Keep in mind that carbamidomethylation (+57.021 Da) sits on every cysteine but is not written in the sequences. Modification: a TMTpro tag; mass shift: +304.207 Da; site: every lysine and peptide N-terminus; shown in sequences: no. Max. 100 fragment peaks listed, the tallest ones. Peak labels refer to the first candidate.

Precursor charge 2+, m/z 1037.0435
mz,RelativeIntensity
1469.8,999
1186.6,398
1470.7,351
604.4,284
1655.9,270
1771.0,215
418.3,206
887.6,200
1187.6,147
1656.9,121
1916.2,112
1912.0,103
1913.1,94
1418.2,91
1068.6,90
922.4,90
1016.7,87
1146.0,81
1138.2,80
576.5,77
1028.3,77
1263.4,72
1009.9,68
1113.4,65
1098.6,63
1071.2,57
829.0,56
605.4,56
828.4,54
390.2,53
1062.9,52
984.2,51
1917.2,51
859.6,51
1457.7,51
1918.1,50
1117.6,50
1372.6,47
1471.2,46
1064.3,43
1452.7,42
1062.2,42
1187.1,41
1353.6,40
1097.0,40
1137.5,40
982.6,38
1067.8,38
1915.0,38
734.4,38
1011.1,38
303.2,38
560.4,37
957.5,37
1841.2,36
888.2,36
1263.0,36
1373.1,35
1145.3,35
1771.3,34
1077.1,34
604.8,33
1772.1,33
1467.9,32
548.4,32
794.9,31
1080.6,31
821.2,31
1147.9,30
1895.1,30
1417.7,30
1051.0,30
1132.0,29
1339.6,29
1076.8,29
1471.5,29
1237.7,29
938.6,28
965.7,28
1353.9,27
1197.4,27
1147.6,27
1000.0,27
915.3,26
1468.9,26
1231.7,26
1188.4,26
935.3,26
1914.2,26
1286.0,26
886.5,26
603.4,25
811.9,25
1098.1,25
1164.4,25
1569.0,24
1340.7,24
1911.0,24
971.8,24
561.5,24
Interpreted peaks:
303.2  y2 +QR
734.4  y6
1186.6  y10
1372.6  y11 +W
1469.8  y12 +P
828.4  y13^2 +W
604.4  b2 +LW
887.6  b4 +PW
1467.9  b9
1569.0  b10 +T
1771.0  b12 +SD
1452.7  y12-17
576.5  a2
859.6  a4
418.3  b1 or y3
1655.9  y13 or b11
1468.9  b9 13C
1470.7  y12 13C
Possible peptides:
- LWPWPQNIQTSDQR [98%]
Molecular formula: C88[13C]7H142N24[15N]2O26; Error: -1.9 ppm; Intensity explained: 47%; Bonds covered: 8 of 13; Precursor neutral mass: 2072.072 Da; Specificity: one end was not made by the enzyme; Stretches of unproven order: P5-I8, S11-D12, Q13-R14

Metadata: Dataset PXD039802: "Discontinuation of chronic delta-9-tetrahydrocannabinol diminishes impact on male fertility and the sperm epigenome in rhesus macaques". The specimen is from Macaca mulatta. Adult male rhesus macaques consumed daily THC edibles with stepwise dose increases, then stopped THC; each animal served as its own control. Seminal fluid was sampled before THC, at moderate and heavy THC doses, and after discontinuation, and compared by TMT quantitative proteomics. Experimental condition: run type: fraction series; material: seminal fluid; mixed conditions: pre-THC, moderate THC, heavy THC and post-discontinuation samples plus pooled reference. Enzymatic digestion was performed using trypsin. Instrument: Orbitrap Fusion. Fragments were measured at unit resolution, so match them within 0.5 m/z.